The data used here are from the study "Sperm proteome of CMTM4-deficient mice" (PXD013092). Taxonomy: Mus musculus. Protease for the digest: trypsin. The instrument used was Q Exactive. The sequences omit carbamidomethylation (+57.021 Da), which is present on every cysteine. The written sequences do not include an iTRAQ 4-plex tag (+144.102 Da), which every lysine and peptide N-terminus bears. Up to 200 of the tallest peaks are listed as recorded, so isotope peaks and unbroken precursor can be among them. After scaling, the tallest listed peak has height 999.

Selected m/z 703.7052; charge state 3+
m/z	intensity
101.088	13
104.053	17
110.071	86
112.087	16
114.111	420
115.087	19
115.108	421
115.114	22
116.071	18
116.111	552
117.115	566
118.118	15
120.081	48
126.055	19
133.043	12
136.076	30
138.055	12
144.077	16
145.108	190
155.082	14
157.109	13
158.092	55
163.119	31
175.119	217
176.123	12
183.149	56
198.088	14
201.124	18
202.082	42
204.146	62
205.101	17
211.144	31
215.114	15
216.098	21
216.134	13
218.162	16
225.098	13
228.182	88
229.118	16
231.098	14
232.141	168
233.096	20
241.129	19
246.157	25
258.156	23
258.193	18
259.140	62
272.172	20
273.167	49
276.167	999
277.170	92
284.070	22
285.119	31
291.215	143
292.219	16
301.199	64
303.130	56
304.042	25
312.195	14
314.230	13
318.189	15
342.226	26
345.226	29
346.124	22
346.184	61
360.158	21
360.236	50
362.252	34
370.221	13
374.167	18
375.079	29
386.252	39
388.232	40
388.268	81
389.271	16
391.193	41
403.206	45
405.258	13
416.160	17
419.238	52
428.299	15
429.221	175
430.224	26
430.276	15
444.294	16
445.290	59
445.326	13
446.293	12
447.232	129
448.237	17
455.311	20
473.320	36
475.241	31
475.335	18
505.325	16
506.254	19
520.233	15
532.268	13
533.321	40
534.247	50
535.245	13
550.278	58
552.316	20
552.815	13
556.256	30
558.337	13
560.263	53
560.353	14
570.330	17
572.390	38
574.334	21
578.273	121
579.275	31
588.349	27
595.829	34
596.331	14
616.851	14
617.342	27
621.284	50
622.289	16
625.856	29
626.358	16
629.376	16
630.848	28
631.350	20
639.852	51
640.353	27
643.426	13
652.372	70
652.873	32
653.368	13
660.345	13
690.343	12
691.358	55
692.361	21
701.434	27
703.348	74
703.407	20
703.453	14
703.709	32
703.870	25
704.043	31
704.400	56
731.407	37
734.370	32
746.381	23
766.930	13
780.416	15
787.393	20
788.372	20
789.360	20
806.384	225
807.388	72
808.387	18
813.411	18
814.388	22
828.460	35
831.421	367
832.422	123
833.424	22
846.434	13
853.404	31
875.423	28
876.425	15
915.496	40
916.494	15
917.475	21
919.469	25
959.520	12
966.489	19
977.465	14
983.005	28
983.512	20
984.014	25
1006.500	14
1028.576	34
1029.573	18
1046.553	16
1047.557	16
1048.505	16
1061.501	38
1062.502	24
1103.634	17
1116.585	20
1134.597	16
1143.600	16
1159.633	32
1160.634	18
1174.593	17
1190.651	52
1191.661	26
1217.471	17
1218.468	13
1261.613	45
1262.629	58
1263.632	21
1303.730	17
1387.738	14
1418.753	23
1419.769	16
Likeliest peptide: SNTMLDISKPITEDTR - 99%
Precursor error: -4.2 ppm
Bonds covered: 15 of 15
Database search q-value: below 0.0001
From protein: Cilia- and flagella-associated protein 161 (Cfap161, Q6P8Y0)
Precursor neutral mass: 2108.094 Da
Residues whose order the peaks leave open: none
Peak labels: imm. M at 104.053; imm. R-NH3 at 112.087; reporter at 114.111; reporter at 115.108; reporter at 115.114; reporter at 116.111; reporter at 117.115; reporter M+1 at 118.118; intact tag at 145.108; y1-H2O at 157.109; y1-NH3 at 158.092; y1 at 175.119; y1 M+1 at 176.123; int. PI-CO at 183.149; int. NT-H2O at 198.088; int. IS at 201.124; a1 at 204.146; int. TM-CO at 205.101; int. PI at 211.144; int. NT at 216.098; int. LD at 229.118; int. TE at 231.098; b1 at 232.141; int. TM at 233.096; y2-H2O at 258.156; y2-NH3 at 259.140; y2 at 276.167; y2 M+1 at 277.170; a2 at 318.189; int. SK-H2O at 342.226; int. TED at 346.124; b2 at 346.184; int. MLD at 360.158; int. SK at 360.236; y3-NH3 at 374.167; y3 at 391.193; a3 at 419.238; b3-H2O at 429.221; b3-H2O M+1 at 430.224; b3 at 447.232; b3 M+1 at 448.237; int. ISK-H2O at 455.311; int. ISK at 473.320; y4 at 520.233; a4 at 550.278; y8++ at 552.316; y8++ M+1 at 552.815; b4-H2O at 560.263; b4 at 578.273; b4 M+1 at 579.275; int. DISK at 588.349; y9++ at 595.829; y9++ M+1 at 596.331; y5 at 621.284; y5 M+1 at 622.289; b9-H2O++ at 630.848; b9-H2O++ M+1 at 631.350; b9++ at 639.852; b9++ M+1 at 640.353; y10++ at 652.372; y10++ M+1 at 652.873; b5 at 691.358; b5 M+1 at 692.361; prec+++ at 703.709; prec+++ M+1 at 704.043; y6 at 734.370; b6-H2O at 788.372; b6-NH3 at 789.360; b6 at 806.384; b6 M+1 at 807.388; b6 M+2 at 808.387; y7-H2O at 813.411; y7-NH3 at 814.388; y7 at 831.421; y7 M+1 at 832.422; y7 M+2 at 833.424; b14++ at 917.475; b7 at 919.469; b8 at 1006.500; y9 at 1190.651; y9 M+1 at 1191.661; y10 at 1303.730; y11 at 1418.753